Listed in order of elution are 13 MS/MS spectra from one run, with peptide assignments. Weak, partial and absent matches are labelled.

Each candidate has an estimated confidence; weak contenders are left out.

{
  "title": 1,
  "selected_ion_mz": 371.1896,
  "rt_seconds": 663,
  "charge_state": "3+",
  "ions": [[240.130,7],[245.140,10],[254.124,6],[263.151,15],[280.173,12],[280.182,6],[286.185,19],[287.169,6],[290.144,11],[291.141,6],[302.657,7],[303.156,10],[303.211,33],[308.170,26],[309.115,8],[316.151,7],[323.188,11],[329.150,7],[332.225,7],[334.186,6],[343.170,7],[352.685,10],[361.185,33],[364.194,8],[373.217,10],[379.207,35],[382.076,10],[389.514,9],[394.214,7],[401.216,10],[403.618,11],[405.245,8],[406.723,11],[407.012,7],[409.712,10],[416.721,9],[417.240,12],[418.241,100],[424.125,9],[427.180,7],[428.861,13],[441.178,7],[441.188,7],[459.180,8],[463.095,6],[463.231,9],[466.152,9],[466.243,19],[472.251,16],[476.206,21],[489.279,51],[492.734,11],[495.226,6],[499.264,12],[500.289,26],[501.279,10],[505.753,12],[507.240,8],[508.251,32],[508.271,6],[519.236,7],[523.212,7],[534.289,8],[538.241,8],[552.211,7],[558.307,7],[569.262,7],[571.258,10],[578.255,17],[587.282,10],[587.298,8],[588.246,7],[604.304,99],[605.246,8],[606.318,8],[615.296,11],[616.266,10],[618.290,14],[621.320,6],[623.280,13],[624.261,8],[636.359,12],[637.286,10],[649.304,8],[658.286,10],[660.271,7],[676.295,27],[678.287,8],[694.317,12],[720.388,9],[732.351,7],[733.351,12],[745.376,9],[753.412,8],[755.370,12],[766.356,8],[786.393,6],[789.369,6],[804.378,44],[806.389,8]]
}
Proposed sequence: H(cam)IAEDADRK, 0.40; (cam)-HIAEDADRK, 0.30; something unlisted, 0.30
The site of the modification is ambiguous.
Peak annotations (top candidate): y4^2+ at 245.140; a2 at 280.173; y2-17 at 286.185; y5^2+ at 302.657; y2 at 303.211; b2 at 308.170; internal-ADR at 343.170; b3 at 379.207; y3-17 at 401.216; y3 at 418.241; y4-17 at 472.251; y4 at 489.279; b4 at 508.251; y5-17 at 587.282; y5 at 604.304; b5 at 623.280; b6-18 at 676.295; b6 at 694.317; y6 at 733.351; y7 at 804.378

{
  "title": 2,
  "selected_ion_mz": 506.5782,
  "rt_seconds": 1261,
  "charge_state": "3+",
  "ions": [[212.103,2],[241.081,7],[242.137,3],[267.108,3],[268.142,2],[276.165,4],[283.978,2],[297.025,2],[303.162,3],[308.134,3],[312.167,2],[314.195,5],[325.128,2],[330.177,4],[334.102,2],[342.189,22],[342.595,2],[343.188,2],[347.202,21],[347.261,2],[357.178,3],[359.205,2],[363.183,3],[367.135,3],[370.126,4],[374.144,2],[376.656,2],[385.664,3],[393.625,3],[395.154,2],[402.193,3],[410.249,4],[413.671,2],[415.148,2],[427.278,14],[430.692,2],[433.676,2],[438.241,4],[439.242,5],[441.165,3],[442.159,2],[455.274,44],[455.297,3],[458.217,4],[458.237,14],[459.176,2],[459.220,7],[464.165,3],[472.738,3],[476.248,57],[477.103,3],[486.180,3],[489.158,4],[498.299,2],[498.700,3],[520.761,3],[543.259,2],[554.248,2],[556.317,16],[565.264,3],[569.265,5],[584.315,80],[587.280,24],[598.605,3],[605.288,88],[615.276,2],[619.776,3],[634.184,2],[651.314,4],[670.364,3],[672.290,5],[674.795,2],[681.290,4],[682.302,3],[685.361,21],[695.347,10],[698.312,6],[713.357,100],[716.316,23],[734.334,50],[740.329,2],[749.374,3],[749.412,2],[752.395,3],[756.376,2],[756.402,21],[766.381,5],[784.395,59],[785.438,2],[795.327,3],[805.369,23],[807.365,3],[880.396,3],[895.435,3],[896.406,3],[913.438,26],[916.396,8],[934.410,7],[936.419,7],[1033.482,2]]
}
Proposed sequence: (cam)-RQLEEAEEEATR, 0.70; something unlisted, 0.30
Peak annotations: y2 at 276.165; a2 at 314.195; y3-17 at 330.177; b2 at 342.189; y3 at 347.202; b5^2+ at 357.178; a3 at 427.278; b3-17 at 438.241; b3 at 455.274; y4-18 at 458.237; y4-17 at 459.220; y4 at 476.248; a4 at 556.317; b4 at 584.315; y5-18 at 587.280; y5 at 605.288; a5 at 685.361; b5-18 at 695.347; b5 at 713.357; y6-18 at 716.316; y6 at 734.334; a6 at 756.402; b6-18 at 766.381; b6 at 784.395; y7 at 805.369; b7-18 at 895.435; b7-17 at 896.406; b7 at 913.438; y8-18 at 916.396; y8 at 934.410

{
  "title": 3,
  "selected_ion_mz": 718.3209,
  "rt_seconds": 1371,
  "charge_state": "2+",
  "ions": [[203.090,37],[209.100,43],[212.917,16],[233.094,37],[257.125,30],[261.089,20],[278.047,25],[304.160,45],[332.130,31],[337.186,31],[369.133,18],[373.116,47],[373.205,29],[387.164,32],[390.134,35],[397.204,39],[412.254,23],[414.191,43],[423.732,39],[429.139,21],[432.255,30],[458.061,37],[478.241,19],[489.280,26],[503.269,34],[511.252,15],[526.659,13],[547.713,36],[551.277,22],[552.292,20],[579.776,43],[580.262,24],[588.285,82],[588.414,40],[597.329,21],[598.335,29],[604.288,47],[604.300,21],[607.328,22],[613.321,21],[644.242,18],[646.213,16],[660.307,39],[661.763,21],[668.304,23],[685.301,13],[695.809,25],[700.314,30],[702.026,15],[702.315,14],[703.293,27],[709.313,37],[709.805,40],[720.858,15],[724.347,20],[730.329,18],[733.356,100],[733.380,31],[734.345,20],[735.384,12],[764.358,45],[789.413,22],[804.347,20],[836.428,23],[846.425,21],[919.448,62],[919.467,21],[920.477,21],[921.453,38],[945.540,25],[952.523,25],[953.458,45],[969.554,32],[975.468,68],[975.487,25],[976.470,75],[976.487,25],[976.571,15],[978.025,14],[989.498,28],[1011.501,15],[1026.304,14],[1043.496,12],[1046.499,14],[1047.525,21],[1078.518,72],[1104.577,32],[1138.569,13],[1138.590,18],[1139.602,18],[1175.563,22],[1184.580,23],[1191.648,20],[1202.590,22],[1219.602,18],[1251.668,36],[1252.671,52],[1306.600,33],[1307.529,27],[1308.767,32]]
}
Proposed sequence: EMEAELED(cam)ERK, 0.40; EMEAELEDE(cam)RK, 0.20; something unlisted, 0.40
The site of the modification is ambiguous.
Peak annotations (top candidate): a2 at 233.094; b2 at 261.089; b3 at 390.134; y3 at 432.255; y9-17^2+ at 579.776; y9^2+ at 588.285; y4 at 604.300; b6 at 703.293; precursor-18^2+ at 709.313; precursor-17^2+ at 709.805; y5 at 733.356; y6 at 846.425; y7 at 975.468; y7 iso1 at 976.470; y8 at 1046.499; y9 at 1175.563; y10 at 1306.600

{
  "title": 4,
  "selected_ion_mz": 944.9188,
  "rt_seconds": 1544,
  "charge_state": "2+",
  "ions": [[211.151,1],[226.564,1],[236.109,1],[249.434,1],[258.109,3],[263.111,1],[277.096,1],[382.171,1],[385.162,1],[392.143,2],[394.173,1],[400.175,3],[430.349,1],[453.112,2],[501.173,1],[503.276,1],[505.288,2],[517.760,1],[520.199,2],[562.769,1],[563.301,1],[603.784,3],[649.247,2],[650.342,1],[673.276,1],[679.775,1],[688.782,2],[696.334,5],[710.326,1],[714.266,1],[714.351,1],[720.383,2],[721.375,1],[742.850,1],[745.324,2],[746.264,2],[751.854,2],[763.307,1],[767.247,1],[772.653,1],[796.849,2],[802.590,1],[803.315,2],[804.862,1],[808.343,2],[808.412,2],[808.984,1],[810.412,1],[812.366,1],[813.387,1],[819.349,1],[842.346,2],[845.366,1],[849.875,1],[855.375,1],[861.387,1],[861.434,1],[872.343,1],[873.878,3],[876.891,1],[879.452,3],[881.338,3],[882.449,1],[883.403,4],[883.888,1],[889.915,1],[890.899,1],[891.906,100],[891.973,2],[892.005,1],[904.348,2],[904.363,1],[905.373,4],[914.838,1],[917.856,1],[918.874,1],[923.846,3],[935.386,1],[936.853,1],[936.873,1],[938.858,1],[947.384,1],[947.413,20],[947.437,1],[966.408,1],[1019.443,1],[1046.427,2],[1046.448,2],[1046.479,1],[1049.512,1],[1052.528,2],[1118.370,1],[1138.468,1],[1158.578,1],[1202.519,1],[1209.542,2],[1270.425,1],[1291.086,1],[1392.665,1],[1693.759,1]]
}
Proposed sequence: DFEQEMAMVASSSSLEK, 0.50; something unlisted, 0.50
Peak annotations: b3 at 392.143; b4 at 520.199; y5 at 563.301; b5 at 649.247; y6 at 650.342; y15-18^2+ at 804.862; y8 at 808.412

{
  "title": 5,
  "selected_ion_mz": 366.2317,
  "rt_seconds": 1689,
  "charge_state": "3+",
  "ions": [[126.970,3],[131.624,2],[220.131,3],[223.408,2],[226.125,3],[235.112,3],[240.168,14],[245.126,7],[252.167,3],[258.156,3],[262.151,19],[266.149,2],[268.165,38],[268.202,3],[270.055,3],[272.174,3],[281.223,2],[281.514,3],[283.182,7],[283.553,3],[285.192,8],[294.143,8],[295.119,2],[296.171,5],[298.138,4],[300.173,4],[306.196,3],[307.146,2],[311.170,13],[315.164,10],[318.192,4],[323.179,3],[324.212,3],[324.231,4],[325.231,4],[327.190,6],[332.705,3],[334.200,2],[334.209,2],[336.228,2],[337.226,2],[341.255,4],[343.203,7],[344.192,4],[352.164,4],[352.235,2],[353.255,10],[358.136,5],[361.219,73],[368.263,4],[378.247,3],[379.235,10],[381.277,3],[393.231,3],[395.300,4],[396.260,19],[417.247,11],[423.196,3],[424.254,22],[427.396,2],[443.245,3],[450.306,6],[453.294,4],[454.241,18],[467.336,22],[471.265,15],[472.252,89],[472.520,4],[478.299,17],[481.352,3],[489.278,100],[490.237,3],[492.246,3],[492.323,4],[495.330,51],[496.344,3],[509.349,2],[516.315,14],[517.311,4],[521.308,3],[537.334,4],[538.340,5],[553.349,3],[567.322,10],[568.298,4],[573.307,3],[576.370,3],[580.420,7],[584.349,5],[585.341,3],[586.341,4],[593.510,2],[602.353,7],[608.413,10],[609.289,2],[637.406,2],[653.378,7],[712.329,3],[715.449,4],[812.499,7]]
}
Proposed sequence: (cam)-VKPLLQVSR, 0.70; something unlisted, 0.30
Peak annotations: y2-17 at 245.126; y2 at 262.151; b2-17 at 268.165; b2 at 285.192; internal-QVS at 315.164; internal-PLL at 324.231; y3-17 at 344.192; y3 at 361.219; a4 at 467.336; y4-18 at 471.265; y4-17 at 472.252; b4-17 at 478.299; y4 at 489.278; b4 at 495.330; a5 at 580.420; y5-18 at 584.349; y5-17 at 585.341; b5 at 608.413; y6 at 715.449; y7 at 812.499

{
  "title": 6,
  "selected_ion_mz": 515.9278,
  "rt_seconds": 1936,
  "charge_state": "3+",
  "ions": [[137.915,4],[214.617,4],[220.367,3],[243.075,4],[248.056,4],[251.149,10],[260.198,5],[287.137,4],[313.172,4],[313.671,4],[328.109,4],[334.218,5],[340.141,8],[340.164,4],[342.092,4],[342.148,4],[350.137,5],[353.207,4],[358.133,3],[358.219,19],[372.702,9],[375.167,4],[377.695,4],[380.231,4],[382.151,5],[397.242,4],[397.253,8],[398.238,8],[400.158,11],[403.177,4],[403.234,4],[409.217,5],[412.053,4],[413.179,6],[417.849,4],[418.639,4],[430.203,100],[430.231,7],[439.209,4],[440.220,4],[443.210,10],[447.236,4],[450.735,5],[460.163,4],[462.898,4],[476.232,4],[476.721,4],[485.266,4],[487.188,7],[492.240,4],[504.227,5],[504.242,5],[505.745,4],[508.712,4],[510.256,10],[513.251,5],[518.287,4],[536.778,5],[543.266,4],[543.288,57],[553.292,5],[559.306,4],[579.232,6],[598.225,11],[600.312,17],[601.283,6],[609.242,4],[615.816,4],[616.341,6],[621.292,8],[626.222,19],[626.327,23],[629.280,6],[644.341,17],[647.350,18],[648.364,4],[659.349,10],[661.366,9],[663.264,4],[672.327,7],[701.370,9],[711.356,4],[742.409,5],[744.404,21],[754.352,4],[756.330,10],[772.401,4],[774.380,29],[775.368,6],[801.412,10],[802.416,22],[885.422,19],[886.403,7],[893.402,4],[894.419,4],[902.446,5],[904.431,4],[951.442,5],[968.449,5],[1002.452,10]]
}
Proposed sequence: (cam)-RTDLTQDDFHLK, 0.75; something unlisted, 0.25
Peak annotations: y2 at 260.198; b5-18^2+ at 313.671; b6-18^2+ at 377.695; y3-17 at 380.231; y3 at 397.253; b3-17 at 413.179; b3 at 430.203; y7-17^2+ at 443.210; precursor-17^3+ at 510.256; internal-DFHL at 513.251; b4 at 543.288; a5 at 616.341; b5-18 at 626.327; b5 at 644.341; y5 at 659.349; a6 at 744.404; b6 at 772.401; y6 at 774.380; y7-17 at 885.422; y7 at 902.446; b8 at 1002.452

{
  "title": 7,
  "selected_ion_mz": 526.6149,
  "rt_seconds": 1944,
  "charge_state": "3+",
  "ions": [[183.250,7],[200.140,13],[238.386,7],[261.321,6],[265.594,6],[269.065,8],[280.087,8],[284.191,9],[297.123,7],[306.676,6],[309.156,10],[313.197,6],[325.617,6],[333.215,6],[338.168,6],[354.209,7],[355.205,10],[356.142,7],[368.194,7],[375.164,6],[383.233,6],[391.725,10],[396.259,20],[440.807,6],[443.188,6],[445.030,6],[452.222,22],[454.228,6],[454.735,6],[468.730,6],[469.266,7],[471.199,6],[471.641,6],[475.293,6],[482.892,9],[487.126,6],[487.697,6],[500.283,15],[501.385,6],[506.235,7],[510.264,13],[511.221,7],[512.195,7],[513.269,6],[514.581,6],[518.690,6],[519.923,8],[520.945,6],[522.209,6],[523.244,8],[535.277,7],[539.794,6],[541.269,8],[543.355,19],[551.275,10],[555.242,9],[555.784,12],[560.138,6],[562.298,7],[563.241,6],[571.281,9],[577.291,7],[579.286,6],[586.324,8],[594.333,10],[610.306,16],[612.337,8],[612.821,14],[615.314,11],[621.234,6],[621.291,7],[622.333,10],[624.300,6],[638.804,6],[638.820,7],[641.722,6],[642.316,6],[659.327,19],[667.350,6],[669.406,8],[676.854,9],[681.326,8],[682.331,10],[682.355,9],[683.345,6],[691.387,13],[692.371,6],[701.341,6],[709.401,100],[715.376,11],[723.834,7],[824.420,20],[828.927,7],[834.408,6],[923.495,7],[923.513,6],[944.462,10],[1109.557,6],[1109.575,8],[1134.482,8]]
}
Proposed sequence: NIIQGEVDPTQVHK, 0.90
Theoretical neutral mass: 1576.8209 Da | Cleavage: one end was not made by the enzyme
Peak annotations: a2 at 200.140; y5^2+ at 306.676; y6^2+ at 355.205; y3 at 383.233; precursor-17^3+ at 520.945; y5-18 at 594.333; y11-18^2+ at 610.306; y5 at 612.337; y12-17^2+ at 667.350; y6-18 at 691.387; y6-17 at 692.371; y6 at 709.401; y7 at 824.420; y8 at 923.495; y10 at 1109.557

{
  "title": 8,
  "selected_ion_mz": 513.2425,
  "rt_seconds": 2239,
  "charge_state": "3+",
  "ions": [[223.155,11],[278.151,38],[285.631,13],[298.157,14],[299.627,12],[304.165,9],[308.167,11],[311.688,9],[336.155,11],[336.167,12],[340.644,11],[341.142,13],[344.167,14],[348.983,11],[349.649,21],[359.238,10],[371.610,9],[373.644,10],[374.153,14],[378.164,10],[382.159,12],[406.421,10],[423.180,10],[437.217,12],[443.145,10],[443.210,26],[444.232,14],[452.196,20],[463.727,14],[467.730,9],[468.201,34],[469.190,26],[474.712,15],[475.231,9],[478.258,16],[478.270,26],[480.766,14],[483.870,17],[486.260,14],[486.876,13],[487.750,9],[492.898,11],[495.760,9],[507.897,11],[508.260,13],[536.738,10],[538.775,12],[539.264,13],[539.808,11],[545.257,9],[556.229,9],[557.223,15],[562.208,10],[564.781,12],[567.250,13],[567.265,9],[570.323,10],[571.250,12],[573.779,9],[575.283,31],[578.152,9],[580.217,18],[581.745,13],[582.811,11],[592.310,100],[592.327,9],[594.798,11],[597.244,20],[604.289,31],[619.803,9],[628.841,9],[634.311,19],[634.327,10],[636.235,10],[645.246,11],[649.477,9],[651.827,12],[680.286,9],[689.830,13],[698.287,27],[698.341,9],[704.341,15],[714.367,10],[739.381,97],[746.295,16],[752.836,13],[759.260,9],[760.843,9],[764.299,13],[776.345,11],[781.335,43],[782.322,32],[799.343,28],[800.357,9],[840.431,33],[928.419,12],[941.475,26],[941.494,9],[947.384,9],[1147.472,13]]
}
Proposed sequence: C(cam)GIHETTFNSIMK, 0.99
Theoretical neutral mass: 1536.7065 Da | Cleavage: one end was not made by the enzyme
Peak annotations: y2 at 278.151; b6-18^2+ at 340.644; b6^2+ at 349.649; internal-GIHE at 437.217; b4 at 468.201; y4 at 478.270; y5-17 at 575.283; y5 at 592.310; b5 at 597.244; y10^2+ at 604.289; y11-18^2+ at 651.827; b6-18 at 680.286; b6 at 698.287; y6 at 739.381; b7-18 at 781.335; b7 at 799.343; y7 at 840.431; y8 at 941.475; b10 at 1147.472

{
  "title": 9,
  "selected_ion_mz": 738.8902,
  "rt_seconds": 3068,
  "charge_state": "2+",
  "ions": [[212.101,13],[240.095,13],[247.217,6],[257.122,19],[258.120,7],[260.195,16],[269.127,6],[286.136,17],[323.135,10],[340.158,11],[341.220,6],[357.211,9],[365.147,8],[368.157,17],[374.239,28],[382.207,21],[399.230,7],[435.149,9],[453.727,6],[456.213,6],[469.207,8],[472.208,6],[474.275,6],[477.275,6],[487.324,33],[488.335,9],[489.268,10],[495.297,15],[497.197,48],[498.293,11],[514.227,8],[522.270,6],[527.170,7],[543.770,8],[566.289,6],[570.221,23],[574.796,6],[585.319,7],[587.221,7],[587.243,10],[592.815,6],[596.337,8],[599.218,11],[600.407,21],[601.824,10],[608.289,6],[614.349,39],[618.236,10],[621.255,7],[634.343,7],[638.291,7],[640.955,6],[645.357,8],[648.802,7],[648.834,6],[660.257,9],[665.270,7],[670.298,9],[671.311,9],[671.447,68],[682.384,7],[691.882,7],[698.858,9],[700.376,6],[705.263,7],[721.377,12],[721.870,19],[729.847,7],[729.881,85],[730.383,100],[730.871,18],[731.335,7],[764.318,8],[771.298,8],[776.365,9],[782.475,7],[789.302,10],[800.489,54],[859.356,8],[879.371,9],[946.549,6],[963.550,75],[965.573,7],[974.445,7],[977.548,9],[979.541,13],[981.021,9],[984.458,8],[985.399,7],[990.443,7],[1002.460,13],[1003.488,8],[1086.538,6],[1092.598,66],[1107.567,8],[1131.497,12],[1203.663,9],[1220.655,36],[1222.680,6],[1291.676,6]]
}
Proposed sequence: (cam)-QAQEYEALLNIK, 0.65; something unlisted, 0.35
Peak annotations: b2-17 at 240.095; b2 at 257.122; y2 at 260.195; internal-LLN at 341.220; y3-17 at 357.211; b3-17 at 368.157; y3 at 374.239; y4 at 487.324; b4-17 at 497.197; b4 at 514.227; y5 at 600.407; y10-18^2+ at 601.824; b5-17 at 660.257; y6 at 671.447; precursor-18^2+ at 729.881; precursor-17^2+ at 730.383; y7-18 at 782.475; b6-17 at 789.302; y7 at 800.489; b7-18 at 859.356; y8 at 963.550; b8 at 990.443; y9 at 1092.598; y10 at 1220.655; y11 at 1291.676

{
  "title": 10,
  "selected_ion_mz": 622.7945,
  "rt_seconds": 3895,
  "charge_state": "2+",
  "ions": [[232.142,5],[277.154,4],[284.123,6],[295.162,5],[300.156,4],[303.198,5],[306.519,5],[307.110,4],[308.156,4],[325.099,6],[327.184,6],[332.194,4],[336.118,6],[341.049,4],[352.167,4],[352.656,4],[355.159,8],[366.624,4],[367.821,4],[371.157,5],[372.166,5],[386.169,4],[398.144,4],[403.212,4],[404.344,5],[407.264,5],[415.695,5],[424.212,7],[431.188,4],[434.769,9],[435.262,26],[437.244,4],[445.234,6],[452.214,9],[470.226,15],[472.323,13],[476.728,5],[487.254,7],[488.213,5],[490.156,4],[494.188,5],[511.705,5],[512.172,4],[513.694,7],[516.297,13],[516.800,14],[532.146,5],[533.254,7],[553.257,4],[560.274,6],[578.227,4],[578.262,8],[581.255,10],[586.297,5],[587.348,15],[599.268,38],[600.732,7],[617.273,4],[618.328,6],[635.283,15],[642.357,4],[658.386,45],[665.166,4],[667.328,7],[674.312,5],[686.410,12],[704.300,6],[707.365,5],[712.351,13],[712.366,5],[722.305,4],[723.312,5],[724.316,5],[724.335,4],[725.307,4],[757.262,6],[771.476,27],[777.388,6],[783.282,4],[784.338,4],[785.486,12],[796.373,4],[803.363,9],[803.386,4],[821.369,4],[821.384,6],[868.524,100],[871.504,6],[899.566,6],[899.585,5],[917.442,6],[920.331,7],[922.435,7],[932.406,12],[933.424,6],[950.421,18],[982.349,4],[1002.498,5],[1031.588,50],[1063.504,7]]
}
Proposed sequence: FGFPEGSVELY, 0.90
Theoretical neutral mass: 1243.5761 Da | Cleavage: one end was not made by the enzyme
Peak annotations: y2-18 at 277.154; y2 at 295.162; b3 at 352.167; y3 at 424.212; b5 at 578.262; b6-18 at 617.273; b6 at 635.283; y6 at 667.328; b7-18 at 704.300; b7 at 722.305; y7 at 796.373; b8-18 at 803.363; b8 at 821.384; a9 at 922.435; b9-18 at 932.406; b9 at 950.421; b10 at 1063.504

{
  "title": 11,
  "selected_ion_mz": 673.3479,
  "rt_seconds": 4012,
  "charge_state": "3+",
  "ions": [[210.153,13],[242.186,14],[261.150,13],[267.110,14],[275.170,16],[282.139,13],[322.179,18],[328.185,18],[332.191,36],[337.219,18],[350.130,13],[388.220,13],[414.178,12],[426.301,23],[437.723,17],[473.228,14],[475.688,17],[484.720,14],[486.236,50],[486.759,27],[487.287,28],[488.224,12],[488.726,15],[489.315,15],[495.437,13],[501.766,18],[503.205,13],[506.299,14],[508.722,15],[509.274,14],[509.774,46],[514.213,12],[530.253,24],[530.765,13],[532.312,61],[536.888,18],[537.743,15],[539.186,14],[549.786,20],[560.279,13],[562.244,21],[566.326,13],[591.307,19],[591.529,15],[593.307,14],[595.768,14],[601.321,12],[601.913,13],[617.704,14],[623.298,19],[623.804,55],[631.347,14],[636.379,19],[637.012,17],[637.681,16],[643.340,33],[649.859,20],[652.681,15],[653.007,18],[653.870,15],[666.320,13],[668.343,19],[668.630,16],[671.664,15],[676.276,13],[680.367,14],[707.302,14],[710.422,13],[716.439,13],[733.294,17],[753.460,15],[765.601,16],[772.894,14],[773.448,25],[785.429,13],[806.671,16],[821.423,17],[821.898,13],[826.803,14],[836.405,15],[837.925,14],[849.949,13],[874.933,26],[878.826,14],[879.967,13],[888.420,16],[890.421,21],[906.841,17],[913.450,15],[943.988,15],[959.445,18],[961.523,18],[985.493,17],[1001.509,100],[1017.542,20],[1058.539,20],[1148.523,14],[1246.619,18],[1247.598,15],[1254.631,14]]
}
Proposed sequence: VLDFEHFLPM(ox)LQTVAKN, 0.55; something unlisted, 0.45
Peak annotations: y6-17^2+ at 322.179; b3 at 328.185; y3 at 332.191; internal-FEH at 414.178; internal-PM(ox)LQ at 486.236; y9^2+ at 509.274; y5 at 532.312; b9^2+ at 549.786; b10^2+ at 623.298; y6-17 at 643.340; y7 at 773.448; b7 at 888.420; b8 at 1001.509; y9 at 1017.542

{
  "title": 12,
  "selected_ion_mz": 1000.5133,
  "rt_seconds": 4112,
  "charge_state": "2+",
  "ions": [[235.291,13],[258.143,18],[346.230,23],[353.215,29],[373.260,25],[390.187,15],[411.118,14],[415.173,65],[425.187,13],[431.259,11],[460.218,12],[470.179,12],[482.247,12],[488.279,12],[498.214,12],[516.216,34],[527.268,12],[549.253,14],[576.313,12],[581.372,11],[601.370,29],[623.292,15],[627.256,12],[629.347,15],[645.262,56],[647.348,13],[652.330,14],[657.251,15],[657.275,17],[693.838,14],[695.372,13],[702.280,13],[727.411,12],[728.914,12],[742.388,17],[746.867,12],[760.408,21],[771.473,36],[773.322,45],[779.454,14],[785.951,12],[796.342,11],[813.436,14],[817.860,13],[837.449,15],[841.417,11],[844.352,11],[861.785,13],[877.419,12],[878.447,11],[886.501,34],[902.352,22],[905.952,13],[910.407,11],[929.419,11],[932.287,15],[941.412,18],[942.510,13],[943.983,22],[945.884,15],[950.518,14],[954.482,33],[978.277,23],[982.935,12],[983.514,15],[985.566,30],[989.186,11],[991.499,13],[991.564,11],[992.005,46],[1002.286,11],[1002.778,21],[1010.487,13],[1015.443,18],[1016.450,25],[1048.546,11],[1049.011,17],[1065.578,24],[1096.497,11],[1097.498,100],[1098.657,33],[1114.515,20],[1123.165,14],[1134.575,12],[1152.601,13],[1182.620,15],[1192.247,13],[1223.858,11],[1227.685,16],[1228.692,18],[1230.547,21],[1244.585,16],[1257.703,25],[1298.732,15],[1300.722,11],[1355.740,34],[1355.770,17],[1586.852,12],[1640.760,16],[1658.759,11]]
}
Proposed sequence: (cam)-GHYTEGAELVDAVLDVVR, 0.70; something unlisted, 0.30
Peak annotations: y3 at 373.260; b3 at 415.173; y4 at 488.279; b4-18 at 498.214; b4 at 516.216; y5 at 601.370; b5-18 at 627.256; b5 at 645.262; b6 at 702.280; y7 at 771.473; b7 at 773.322; y8 at 886.501; b8 at 902.352; y9 at 985.566; precursor-18^2+ at 991.499; precursor-17^2+ at 992.005; b9 at 1015.443; b10-18 at 1096.497; y10 at 1098.657; b10 at 1114.515; y11 at 1227.685; y11 iso1 at 1228.692; y12 at 1298.732; y13 at 1355.740

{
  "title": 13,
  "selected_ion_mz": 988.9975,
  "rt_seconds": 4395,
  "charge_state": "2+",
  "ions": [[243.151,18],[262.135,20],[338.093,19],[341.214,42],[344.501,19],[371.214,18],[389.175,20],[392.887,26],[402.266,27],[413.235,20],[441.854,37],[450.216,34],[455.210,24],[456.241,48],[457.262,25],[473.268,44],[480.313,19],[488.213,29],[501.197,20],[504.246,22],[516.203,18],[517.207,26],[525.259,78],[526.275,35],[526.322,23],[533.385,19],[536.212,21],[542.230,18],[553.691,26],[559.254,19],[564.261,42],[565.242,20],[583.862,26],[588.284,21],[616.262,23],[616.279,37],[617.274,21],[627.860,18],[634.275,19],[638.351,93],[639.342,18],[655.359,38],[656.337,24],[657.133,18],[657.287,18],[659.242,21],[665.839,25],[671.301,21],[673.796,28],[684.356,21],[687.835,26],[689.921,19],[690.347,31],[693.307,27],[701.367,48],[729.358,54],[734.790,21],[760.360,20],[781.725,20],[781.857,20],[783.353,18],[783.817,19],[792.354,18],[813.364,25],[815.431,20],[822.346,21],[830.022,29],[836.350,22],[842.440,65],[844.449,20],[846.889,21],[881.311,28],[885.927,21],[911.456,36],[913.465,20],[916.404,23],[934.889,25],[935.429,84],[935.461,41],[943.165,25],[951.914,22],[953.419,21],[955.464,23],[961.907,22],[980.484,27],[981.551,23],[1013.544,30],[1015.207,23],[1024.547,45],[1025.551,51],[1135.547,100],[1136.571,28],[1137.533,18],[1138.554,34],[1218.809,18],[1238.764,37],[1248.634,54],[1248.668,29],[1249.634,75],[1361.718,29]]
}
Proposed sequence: (cam)-AIVDC(cam)IISIIEENSESK, 0.75; something unlisted, 0.25
Peak annotations: b3 at 341.214; y4 at 450.216; b4 at 456.241; internal-IVDC(cam) at 488.213; y5 at 564.261; b5 at 616.279; y6 at 693.307; a6 at 701.367; b6 at 729.358; y7 at 822.346; b7 at 842.440; b8-18 at 911.456; y8 at 935.429; precursor-17^2+ at 980.484; b9-18 at 1024.547; b9-18 iso1 at 1025.551; y10 at 1135.547; y11 at 1248.634; y11 iso1 at 1249.634; y12 at 1361.718

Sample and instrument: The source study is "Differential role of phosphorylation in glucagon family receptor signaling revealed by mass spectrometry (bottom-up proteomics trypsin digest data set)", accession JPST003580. The sample originates from Homo sapiens. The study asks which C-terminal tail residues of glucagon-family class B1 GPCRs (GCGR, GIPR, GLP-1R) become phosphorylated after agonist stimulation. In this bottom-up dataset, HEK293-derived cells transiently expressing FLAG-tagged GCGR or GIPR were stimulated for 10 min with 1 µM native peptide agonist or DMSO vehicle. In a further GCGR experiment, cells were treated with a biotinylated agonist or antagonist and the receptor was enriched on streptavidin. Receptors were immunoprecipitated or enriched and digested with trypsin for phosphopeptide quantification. Conditions of this sample: strain: FreeStyle 293-F; material: cells; treatment: vehicle (DMSO); time: 10 min. The digestion used trypsin.